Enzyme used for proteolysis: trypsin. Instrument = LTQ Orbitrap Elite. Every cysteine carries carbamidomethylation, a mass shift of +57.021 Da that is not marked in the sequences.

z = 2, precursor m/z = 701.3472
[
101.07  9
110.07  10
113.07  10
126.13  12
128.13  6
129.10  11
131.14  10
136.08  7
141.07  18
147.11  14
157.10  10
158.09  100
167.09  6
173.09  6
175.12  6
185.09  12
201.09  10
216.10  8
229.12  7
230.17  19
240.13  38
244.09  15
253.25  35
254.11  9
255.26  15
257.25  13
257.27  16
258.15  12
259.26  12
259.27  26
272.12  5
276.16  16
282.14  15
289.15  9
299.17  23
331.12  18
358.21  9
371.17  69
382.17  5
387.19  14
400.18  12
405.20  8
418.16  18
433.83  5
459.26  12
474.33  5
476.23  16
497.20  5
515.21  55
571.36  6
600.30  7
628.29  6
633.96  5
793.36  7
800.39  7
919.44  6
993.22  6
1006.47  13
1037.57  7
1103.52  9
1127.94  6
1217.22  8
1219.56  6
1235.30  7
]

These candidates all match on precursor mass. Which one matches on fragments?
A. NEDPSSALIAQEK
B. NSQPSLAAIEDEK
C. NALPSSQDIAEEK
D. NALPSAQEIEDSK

Candidate C.

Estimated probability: 99%
Interpreted peaks:
| m/z | ion |
|---|---|
| 101.07 | immonium Q |
| 129.10 | y1-H2O |
| 147.11 | y1 |
| 158.09 | a2 |
| 254.11 | internal-PSS-H2O |
| 258.15 | y2-H2O |
| 272.12 | internal-PSS |
| 276.16 | y2 |
| 282.14 | b3-NH3 |
| 299.17 | b3 |
| 331.12 | internal-SQD |
| 387.19 | y3-H2O |
| 400.18 | internal-PSSQ |
| 405.20 | y3 |
| 418.16 | internal-SSQD |
| 476.23 | y4 |
| 515.21 | internal-PSSQD |
| 628.29 | internal-PSSQDI |
| 919.44 | y8 |
| 1006.47 | y9 |
| 1103.52 | y10 |